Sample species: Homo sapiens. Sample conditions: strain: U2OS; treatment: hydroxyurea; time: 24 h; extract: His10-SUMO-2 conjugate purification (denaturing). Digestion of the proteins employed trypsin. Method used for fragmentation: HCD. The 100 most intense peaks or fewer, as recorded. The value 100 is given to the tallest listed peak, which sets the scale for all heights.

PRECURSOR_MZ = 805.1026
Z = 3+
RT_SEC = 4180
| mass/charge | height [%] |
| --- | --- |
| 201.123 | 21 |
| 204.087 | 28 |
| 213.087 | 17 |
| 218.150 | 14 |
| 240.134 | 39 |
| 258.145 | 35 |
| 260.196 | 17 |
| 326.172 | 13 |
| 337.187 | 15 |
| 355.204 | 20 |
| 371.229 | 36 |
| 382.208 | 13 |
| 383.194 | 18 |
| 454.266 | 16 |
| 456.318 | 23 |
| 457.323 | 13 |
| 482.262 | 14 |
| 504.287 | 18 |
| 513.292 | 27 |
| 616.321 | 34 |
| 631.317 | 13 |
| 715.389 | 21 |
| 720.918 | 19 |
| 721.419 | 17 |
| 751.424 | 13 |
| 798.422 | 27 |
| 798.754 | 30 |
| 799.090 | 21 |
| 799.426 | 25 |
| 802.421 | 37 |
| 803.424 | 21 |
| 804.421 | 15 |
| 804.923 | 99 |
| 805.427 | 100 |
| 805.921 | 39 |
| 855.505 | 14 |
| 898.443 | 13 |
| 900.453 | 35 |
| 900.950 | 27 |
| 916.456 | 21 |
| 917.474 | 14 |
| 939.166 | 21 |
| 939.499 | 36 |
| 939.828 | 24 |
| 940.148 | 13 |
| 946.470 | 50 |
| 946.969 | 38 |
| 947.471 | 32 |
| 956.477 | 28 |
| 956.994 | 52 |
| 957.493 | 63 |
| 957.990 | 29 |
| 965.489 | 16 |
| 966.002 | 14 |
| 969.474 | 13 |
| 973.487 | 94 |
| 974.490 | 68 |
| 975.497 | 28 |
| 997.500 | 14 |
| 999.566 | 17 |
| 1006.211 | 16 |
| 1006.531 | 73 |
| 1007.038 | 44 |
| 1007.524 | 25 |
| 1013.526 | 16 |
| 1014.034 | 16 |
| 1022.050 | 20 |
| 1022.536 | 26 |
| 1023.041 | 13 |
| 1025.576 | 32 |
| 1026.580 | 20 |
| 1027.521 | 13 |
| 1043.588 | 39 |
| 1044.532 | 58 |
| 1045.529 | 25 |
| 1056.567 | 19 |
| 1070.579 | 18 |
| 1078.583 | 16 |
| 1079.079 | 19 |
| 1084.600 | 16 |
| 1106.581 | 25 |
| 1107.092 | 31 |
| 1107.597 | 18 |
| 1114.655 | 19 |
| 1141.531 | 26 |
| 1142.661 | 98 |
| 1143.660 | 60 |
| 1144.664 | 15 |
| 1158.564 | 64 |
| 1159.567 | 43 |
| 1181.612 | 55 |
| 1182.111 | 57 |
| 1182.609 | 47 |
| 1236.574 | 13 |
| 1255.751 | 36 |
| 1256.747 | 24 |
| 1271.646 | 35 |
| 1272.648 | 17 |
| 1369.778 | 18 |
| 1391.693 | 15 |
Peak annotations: y2 +AK 218.150; y3 +H 355.204; y5 +FN 616.321; y6 +V 715.389; y7 +S 802.421; y8 +N 916.456; y9 +G 973.487; y10 +A 1044.532; y11 +N 1158.564; y12 +L 1271.646; y18²⁺ 965.489; y19²⁺ +L 1022.050; y20²⁺ +I 1078.583; b2 +[+43.0058]-TI 258.145; b3 +I 371.229; b7 855.505; b9 +TS 1043.588; b10 +V 1142.661; b11 +L 1255.751; b12 +N 1369.778; b13²⁺ +A 720.918; y2-NH3 201.123; y8-H2O 898.443; y9-NH3 956.477; y11-NH3 1141.531; y18-NH3²⁺ 956.994; y19-NH3²⁺ 1013.526; b2-H2O 240.134; b9-H2O 1025.576; b9-H2O²⁺ 513.292; a10 1114.655; b13²⁺ 13C 721.419; y7 13C 803.424; y7 13C2 804.421; y18-NH3²⁺ 13C 957.493; y18-NH3²⁺ 13C2 957.990; y9 13C 974.490; y9 13C2 975.497; y19-NH3²⁺ 13C 1014.034; b9-H2O 13C 1026.580; y10 13C 1045.529; y20²⁺ 13C 1079.079; b10 13C 1143.660; b10 13C2 1144.664; y11 13C 1159.567; b11 13C 1256.747; y12 13C 1272.648
Best match: [+43.0058]-TIILSRQTSVLNAGNSVFNHAK
Confidence: confident
Chemical formula: C104H173N33O33
Mass error: -0.6 ppm
Intensity explained: 51%
Bonds covered: 15 of 21
Protein: Highly divergent homeobox (HDX, Q7Z353)
Residues: 173-194